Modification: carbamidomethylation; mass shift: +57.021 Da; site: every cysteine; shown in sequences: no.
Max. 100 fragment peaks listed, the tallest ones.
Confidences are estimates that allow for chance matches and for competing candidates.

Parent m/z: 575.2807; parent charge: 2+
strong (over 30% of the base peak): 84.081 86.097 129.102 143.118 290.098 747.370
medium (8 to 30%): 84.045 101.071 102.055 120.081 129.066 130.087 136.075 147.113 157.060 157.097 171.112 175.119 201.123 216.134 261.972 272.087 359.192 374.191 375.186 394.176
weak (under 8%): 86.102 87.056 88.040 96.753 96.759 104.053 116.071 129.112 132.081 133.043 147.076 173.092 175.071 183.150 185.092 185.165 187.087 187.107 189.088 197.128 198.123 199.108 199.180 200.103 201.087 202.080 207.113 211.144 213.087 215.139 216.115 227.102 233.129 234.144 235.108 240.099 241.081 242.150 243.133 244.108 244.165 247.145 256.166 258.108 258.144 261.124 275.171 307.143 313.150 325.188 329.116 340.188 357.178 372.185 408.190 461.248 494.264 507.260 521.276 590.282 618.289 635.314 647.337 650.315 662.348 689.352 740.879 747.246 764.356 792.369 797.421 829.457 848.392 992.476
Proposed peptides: {"SSDIPEITCK": "strong"}
Elemental formula: C47H80N12O19S | Error: +7.4 ppm | Explained intensity: 50% | Bonds covered: 8 of 9 | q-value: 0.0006 | Source protein: Methyltransferase domain-containing protein (TRIADDRAFT_56142, B3RXA7) | Observed mass: 1148.547 Da
Labelled peaks:
  147.113 y1
  307.143 y2
  408.190 y3
  521.276 y4
  650.315 y5
  747.370 y6
  374.191 y6^2+
  175.071 b2
  290.098 b3
  129.102 y1-H2O
  130.087 y1-NH3
  157.060 b2-H2O
  272.087 b3-H2O
  147.076 a2
  340.188 int. IPE
  84.045 imm(E-H2O)
  84.081 imm(K-NH3)
  86.097 imm(L/I)
  88.040 imm(D)
  102.055 imm(E)
  133.043 imm(C(cam))

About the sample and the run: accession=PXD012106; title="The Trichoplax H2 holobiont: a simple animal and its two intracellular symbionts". The analysed material came from Trichoplax sp. H2. Conditions of this sample: material: whole animals. Digest: trypsin. Setup: Q Exactive, HCD.